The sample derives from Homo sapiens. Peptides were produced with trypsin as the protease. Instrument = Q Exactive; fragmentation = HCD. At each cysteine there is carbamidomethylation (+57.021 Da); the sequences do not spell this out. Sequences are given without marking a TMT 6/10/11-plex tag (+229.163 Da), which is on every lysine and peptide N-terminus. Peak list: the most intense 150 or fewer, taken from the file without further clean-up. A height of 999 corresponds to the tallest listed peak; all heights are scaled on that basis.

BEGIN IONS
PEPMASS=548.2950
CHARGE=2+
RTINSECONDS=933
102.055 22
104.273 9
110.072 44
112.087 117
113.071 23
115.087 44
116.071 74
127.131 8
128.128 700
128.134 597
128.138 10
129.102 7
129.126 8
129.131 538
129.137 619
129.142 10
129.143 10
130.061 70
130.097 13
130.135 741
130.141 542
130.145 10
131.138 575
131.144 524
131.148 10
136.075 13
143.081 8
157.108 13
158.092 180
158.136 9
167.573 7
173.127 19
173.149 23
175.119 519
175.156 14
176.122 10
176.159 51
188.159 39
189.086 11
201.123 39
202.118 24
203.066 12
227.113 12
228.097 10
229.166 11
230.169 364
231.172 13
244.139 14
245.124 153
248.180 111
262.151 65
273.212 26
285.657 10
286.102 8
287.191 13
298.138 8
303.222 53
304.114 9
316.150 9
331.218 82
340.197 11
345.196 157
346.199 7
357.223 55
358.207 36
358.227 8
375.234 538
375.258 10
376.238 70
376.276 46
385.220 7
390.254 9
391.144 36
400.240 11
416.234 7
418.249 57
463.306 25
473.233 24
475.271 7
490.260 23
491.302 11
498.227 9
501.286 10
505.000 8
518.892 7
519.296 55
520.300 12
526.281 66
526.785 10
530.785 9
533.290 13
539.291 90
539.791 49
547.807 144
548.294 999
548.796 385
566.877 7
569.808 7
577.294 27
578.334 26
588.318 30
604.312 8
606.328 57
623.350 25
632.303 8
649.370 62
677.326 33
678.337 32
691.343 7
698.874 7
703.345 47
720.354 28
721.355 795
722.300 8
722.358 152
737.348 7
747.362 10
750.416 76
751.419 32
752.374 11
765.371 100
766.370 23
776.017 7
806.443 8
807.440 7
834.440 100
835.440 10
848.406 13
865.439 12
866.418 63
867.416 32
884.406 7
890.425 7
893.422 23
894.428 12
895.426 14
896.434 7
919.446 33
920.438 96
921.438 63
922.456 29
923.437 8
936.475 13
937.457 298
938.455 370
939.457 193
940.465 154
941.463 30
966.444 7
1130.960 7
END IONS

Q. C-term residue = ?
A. R (arginine).

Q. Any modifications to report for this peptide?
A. Modifications to report: none.

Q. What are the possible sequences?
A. TSTSDLSR
How sure: 99%
Alternatives: none close

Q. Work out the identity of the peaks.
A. 548.294 precursor(2+), 721.355 b5, 130.135 tag reporter, 128.128 tag reporter, 129.137 tag reporter, 128.134 tag reporter, 131.138 tag reporter, 130.141 tag reporter, 129.131 tag reporter, 375.234 y3, 131.144 tag reporter, 175.119 y1, 548.796 precursor(2+) iso1, 230.169 whole tag, 158.092 y1-17, 245.124 y2-17, 722.358 b5 iso1, 112.087 immonium R-17, 765.371 y7, 834.440 b6, 539.291 precursor-18(2+), 331.218 b1, 376.238 y3 iso1, 262.151 y2, 418.249 b2, 606.328 b4, 519.296 b3, 357.223 y3-18, 303.222 a1, 539.791 precursor-18(2+) iso1, 703.345 b5-18, 201.123 int. LS, 391.144 int. STSD, 358.207 y3-17, 588.318 b4-18, 577.294 y5, 578.334 a4, 473.233 y4-17, 490.260 y4, 766.370 y7 iso1, 173.127 int. LS-28, 244.139 y2-18, 231.172 whole tag iso1, 157.108 y1-18, 520.300 b3 iso1, 203.066 int. SD, 400.240 b2-18, 491.302 a3, 189.086 int. ST, 129.143 tag reporter, 129.142 tag reporter, 835.440 b6 iso1, 128.138 tag reporter, 131.148 tag reporter, 747.362 y7-18, 130.145 tag reporter, 501.286 b3-18, 176.122 y1 iso1, 390.254 a2, 316.150 int. SDL, 304.114 int. TSD, 286.102 int. TSD-18, 806.443 a6, 358.227 y3-18 iso1, 298.138 int. SDL-18, 127.131 tag reporter, 129.126 tag reporter, 807.440 a6 iso1

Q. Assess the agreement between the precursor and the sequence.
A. We calculate m/z 548.2958, so the error is -1.5 ppm.